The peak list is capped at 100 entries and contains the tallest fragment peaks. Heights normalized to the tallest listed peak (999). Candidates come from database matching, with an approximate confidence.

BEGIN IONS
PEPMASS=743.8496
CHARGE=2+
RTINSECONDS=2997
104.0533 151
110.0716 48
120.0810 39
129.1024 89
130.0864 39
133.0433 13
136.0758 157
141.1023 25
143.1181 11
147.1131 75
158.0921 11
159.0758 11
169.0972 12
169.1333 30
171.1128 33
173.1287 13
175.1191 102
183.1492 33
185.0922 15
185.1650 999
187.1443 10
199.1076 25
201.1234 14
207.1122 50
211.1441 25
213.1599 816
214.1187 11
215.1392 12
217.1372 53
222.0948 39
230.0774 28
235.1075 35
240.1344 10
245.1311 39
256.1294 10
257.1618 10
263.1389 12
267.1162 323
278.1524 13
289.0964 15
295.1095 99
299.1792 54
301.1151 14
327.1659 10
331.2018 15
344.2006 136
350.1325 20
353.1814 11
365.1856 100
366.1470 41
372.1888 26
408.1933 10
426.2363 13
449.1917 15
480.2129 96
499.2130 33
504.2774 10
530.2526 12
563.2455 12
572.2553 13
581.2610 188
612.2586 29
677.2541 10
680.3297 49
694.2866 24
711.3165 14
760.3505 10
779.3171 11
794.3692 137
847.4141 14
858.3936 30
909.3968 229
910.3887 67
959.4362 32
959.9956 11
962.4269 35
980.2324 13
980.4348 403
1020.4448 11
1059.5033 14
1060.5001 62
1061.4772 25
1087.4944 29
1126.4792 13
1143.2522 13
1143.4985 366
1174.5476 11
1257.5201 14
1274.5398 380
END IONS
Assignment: VIMYADNVTDSMK (99%)
Chemical formula: C63H103N15O22S2
Calculated mass: 1485.6844 Da
Backbone bonds with an ion: 11 of 12
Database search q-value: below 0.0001
Source protein: UvrABC system protein B (uvrB, Q1D922)
Location: 549-561
Species: Myxococcus xanthus
Peak annotations:
mz,ion
185.1650,a2
213.1599,b2
980.4348,y9
1274.5398,y11
1143.4985,y10
267.1162,internal MY-CO
909.3968,y8
581.2610,y5
136.0758,imm(Y)
104.0533,imm(M)
794.3692,y7
344.2006,b3
365.1856,y3
295.1095,internal MY
480.2129,y4
129.1024,y1-H2O
147.1131,y1
217.1372,internal IM-CO
207.1122,internal YA-CO
680.3297,y6
366.1470,internal MYA
130.0864,y1-NH3
245.1311,internal IM
962.4269,y9-H2O
235.1075,internal YA
230.0774,internal DN
350.1325,internal YAD
201.1234,internal VT
301.1151,internal ADN
1257.5201,y11-NH3
278.1524,y2
572.2553,y10^2
173.1287,internal VT-CO
1126.4792,y10-NH3
563.2455,y5-H2O
214.1187,internal NV
408.1933,internal IMY

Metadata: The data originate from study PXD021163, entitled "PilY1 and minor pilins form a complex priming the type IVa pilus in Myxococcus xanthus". organism=Myxococcus xanthus DK 1622. Recorded for this sample: strain: DK1622 derivative. Proteins were proteolysed with trypsin. MS/MS acquired on Q Exactive.